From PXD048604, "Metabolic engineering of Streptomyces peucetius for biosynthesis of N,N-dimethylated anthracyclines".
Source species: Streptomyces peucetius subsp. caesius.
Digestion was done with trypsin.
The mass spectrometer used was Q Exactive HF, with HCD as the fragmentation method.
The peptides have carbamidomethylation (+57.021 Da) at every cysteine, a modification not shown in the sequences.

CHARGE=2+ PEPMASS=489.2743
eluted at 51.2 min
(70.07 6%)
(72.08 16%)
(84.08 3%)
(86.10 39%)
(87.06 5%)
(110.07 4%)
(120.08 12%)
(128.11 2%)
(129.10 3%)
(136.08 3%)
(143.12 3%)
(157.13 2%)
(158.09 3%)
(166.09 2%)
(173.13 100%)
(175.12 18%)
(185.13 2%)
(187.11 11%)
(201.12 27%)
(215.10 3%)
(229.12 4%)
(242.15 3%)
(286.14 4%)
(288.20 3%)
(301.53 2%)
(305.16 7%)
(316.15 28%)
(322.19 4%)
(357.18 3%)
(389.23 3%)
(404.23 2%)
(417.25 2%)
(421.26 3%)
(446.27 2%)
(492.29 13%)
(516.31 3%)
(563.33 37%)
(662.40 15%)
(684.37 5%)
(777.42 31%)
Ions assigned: immonium V at 72.08, immonium L/I at 86.10, immonium F at 120.08, y1-NH3 at 158.09, a2 at 173.13, y1 at 175.12, internal-DV-CO at 187.11, b2 at 201.12, internal-DV at 215.10, internal-LD at 229.12, internal-VAA at 242.15, internal-DVA at 286.14, y2-NH3 at 305.16, b3 at 316.15, y2 at 322.19, internal-DVAA at 357.18, y3-NH3 at 404.23, y3 at 421.26, y4 at 492.29, y5 at 563.33, y6 at 662.40, y7 at 777.42
Likeliest peptide: SLDVAAVFR
Conf.: 99%
Runners-up: nothing close
Modified residues: none
Formula: C44H72N12O13
Mass error: -0.1 ppm
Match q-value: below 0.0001
Residues the ladder does not order: S1-L2